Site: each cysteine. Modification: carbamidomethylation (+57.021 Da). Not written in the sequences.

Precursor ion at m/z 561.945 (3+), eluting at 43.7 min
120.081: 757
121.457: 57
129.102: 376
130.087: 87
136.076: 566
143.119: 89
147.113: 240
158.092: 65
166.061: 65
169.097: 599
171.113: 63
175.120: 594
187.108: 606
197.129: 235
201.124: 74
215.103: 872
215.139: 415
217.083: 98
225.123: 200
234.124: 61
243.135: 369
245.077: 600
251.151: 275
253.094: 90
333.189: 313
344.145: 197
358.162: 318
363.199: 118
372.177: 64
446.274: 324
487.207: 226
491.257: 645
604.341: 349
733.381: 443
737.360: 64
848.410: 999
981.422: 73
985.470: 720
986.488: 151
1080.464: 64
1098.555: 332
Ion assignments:
  143.119 int. LG-CO
  158.092 y1-NH3+
  171.113 int. LG
  175.120 y1+
  187.108 a2+
  215.103 b2+
  215.139 int. EL-CO
  217.083 int. DE-CO
  225.123 int. EL-H2O
  243.135 int. EL
  245.077 int. DE
  251.151 int. LH
  253.094 int. HD
  344.145 b3+
  358.162 int. DEL
  363.199 y3+
  372.177 int. ELE
  487.207 int. DELE
  491.257 y5+
  604.341 y6+
  733.381 y7+
  848.410 y8+
  985.470 y9+
  1098.555 y10+
Plausible peptides:
1) VDELELHDELGATSR | 99%
Modified residues: none
Chemical formula: C70H114N20O28
Theoretical neutral mass: 1682.8111 Da
Backbone bonds with an ion: 10 of 14
Observed mass: 1682.813 Da

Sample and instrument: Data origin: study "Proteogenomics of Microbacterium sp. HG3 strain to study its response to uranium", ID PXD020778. The specimen is from Microbacterium sp. Proteins were separated by SDS-PAGE, gel bands were excised and digested with trypsin, and peptides were analysed by nanoLC-MS/MS with a 180-min gradient on a Q Exactive HF. Sample details: strain: HG3. The peptides come from proteins digested with trypsin. The mass spectrometer was Q Exactive HF.